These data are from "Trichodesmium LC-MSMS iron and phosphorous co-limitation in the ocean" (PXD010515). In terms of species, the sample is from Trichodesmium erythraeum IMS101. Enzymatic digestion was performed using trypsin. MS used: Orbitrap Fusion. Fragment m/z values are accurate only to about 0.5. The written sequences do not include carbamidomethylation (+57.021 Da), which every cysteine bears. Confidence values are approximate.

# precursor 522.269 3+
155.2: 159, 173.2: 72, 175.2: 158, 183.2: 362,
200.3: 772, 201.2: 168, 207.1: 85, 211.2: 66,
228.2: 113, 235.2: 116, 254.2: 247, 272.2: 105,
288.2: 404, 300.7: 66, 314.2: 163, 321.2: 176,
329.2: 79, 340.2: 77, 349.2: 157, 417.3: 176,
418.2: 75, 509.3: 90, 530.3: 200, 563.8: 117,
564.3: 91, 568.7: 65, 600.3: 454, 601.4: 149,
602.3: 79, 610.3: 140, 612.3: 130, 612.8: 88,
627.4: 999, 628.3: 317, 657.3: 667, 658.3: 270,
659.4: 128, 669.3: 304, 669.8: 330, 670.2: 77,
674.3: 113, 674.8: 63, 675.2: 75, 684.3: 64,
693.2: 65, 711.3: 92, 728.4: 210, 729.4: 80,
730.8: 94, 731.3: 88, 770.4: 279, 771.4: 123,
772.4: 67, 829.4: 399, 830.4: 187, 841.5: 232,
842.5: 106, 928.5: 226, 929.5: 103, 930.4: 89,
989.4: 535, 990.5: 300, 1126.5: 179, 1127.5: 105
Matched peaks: y5 627.4 | a2 200.3 | y8 989.4 | y2 288.2 | y7 829.4 | y12²⁺ 669.8 | y5 iso1 628.3 | y8 iso1 990.5 | y6 728.4 | y4 530.3 | y7 iso1 830.4 | y9 1126.5 | y3 417.3 | y5²⁺ or a4 314.2 | y1 175.2 | y5-NH3 610.3 | y10²⁺ 612.3 | y9²⁺ 563.8 | b2 228.2 | y9 iso1 1127.5 | b10-H2O²⁺ 509.3 | y6 iso1 729.4
Peptide: NLGGPHCTTPIELR, probability 99%
Cleavages seen: 11 of 13 | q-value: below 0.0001 | Species: Trichodesmium erythraeum | Neutral mass: 1563.785 Da | Order not shown by the fragments: N1-L2